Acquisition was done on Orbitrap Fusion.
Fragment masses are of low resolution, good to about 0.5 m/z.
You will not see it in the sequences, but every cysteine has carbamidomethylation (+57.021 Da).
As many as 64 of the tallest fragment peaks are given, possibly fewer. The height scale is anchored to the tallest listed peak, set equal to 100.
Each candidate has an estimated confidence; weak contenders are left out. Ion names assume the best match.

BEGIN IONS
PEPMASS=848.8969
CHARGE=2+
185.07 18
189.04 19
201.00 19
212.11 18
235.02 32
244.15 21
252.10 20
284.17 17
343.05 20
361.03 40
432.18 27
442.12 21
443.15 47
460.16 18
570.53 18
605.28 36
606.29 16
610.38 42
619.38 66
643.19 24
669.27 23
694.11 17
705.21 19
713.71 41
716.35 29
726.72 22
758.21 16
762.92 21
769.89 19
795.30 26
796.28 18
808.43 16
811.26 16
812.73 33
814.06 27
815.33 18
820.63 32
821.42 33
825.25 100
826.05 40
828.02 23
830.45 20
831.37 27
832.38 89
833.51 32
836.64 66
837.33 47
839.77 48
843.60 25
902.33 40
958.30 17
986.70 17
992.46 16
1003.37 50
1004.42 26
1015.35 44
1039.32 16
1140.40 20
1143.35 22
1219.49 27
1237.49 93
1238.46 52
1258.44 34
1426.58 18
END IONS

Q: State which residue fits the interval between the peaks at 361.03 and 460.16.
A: gap=99.13; residue=valine (V); residue mass=99.07

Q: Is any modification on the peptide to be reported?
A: Yes, the peptide carries a heavy SILAC label on K18.

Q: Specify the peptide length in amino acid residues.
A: The peptide has 18 residues.

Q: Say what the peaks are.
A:
y2+ +GK(+8.01): 212.11
y5+ +SGS: 443.15
y8+ +TGD: 716.35
y9+ +V: 815.33
y10+ +S: 902.33
y11+ +T: 1003.37
y12+ +H: 1140.40
y13+ +P: 1237.49
y13++: 619.38
y14++ +V: 669.27
y15++ +D: 726.72
b2+ +ST: 189.04
b4+ +GD: 361.03
b5+ +V: 460.16
b7+ +PH: 694.11
b8+ +T: 795.30
y13-H2O+: 1219.49
b4-H2O+: 343.05
b5-H2O+: 442.12
a5+: 432.18
precursor-H2O++: 839.77
y11+ M+1: 1004.42
y13+ M+1: 1238.46

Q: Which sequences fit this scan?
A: STGDVPHTSVTGDSGSGK(+8.01)
P(correct): 0.99

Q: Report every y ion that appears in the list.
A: y2, y5, y8, y9, y10, y11, y12, y13, y14 and y15.

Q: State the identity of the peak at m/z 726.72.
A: Identity of m/z 726.72: y15++ - the last 15 residues (DVPHTSVTGDSGSGK), charge 2+.

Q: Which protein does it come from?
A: Ubiquitin carboxyl-terminal hydrolase 8 (USP8, P40818), residues 584 to 601.